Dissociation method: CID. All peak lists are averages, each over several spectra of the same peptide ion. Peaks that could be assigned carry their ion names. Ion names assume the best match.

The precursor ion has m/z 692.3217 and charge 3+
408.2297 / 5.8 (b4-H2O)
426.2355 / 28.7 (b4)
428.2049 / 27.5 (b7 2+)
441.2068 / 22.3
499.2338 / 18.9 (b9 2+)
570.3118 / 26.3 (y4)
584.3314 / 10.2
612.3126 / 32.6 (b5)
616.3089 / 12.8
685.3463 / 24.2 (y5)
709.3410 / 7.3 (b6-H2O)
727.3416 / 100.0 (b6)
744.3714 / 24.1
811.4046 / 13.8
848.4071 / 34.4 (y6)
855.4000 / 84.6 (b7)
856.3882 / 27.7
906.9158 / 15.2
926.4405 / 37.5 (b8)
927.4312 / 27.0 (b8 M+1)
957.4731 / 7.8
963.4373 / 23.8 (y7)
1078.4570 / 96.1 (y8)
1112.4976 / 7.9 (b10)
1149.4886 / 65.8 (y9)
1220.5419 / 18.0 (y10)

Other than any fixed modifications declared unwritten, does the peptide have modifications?
The answer is no.

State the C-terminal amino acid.
It is lysine (K).

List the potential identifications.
{"RPATWDQAADDYDYLFK": 0.99}

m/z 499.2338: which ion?
At m/z 499.2338 the ion is b9 2+, which denotes the first 9 residues (RPATWDQAA), charge 2+.

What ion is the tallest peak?
m/z 727.3416 is assigned as b6, that is, the first 6 residues (RPATWD), charge 1+.

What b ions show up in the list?
b4, b5, b6, b7, b8, b9 and b10.